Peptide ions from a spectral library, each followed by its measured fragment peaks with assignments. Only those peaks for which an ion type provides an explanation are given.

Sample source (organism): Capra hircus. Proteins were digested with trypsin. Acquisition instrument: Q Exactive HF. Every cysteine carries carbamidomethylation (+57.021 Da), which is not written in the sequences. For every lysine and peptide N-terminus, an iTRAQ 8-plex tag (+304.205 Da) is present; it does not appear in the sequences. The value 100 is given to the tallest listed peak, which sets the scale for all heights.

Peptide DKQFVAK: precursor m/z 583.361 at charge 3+
101.07   9 "Q immonium",
305.21   27 "tag ion",
420.24   100 "b1",
426.77   23 "b2²⁺",
451.31   42 "y1",
490.80   63 "b3²⁺",
522.35   57 "y2",
564.33   54 "b4²⁺",
613.87   17 "b5²⁺",
621.42   22 "y3",
649.39   12 "b6²⁺",
664.93   8 "y6²⁺",
768.49   18 "y4",
879.51   7 "y5-NH3",
980.58   8 "b3",
1297.76   6 "b6"
How sure: 99%

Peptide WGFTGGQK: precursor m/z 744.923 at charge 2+
101.07   23 "Q immonium",
243.11   14 "int. GGQ",
305.21   86 "tag ion",
451.32   100 "y1",
463.29   60 "a1",
491.29   74 "b1",
548.31   51 "b2",
562.35   11 "y2-NH3",
579.37   20 "y2",
636.39   29 "y3",
667.38   46 "a3",
693.41   45 "y4",
695.38   52 "b3",
794.46   26 "y5",
796.43   17 "b4",
910.47   20 "b6",
941.54   21 "y6",
998.55   57 "y7",
1010.52   12 "a7",
1038.53   22 "b7"
How sure: 99%

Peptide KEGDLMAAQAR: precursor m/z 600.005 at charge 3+
101.07   21 "Q immonium",
104.05   17 "M immonium",
112.09   12 "R-NH3 immonium",
158.09   27 "y1-NH3",
175.12   69 "y1",
229.13   11 "y2-NH3",
246.16   8 "y2",
271.14   10 "int. AAQ",
357.19   10 "y3-NH3",
369.26   52 "b1²⁺",
374.22   8 "y3",
428.23   7 "y4-NH3",
433.78   15 "b2²⁺",
445.25   24 "y4",
462.29   7 "b3²⁺",
516.29   41 "y5",
519.80   100 "b4²⁺",
576.34   45 "b5²⁺",
641.86   27 "b6²⁺",
647.33   38 "y6",
677.38   20 "b7²⁺",
712.91   8 "b8²⁺",
760.41   92 "y7",
875.44   12 "y8",
932.46   50 "y9",
1043.50   17 "y10-H2O",
1061.50   49 "y10"
How sure: 99%

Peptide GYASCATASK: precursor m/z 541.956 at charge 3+
133.04   51 "C(cam) immonium",
136.08   36 "Y immonium",
305.21   25 "tag ion",
362.23   49 "b1",
451.32   49 "y1",
497.30   39 "a2",
525.29   100 "b2",
538.35   63 "y2",
568.33   8 "a3",
596.33   57 "b3",
609.39   23 "y3",
655.37   10 "a4",
665.35   36 "b4-H2O",
683.36   30 "b4",
710.43   12 "y4",
815.40   9 "a5",
843.39   14 "b5",
914.43   11 "b6"
How sure: 99%

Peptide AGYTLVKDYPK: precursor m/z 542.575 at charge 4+
136.08   100 "Y immonium",
274.69   35 "y2²⁺",
305.21   21 "tag ion",
348.25   4 "a1",
376.24   33 "b1",
433.27   49 "b2",
451.31   36 "y1",
548.37   73 "y2",
568.33   15 "a3",
596.33   34 "b3",
629.88   6 "y5²⁺",
647.40   18 "int. VKD",
679.37   39 "b4-H2O",
697.38   41 "b4",
711.42   6 "y3",
728.93   15 "b8²⁺",
760.49   4 "int. LVKD",
792.45   11 "b5-H2O",
810.46   20 "b5",
909.54   6 "b6"
How sure: 99%

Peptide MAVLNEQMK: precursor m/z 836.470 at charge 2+
101.07   8 "Q immonium",
104.05   9 "M immonium",
200.14   5 "int. LN-CO",
228.13   8 "int. LN",
244.09   12 "int. NE",
305.21   32 "tag ion",
372.15   6 "int. NEQ",
408.25   20 "a1",
436.25   93 "b1",
451.31   43 "y1",
479.29   17 "a2",
507.29   100 "b2",
578.36   17 "a3",
582.35   18 "y2",
606.36   75 "b3",
693.39   9 "y3-NH3",
710.41   8 "y3",
719.44   33 "b4",
833.48   22 "b5",
839.46   5 "y4",
953.51   8 "y5",
962.52   16 "b6",
1066.58   13 "y6",
1073.55   5 "b7-NH3",
1090.57   12 "b7",
1221.62   7 "b8",
1236.69   6 "y8"
How sure: 99%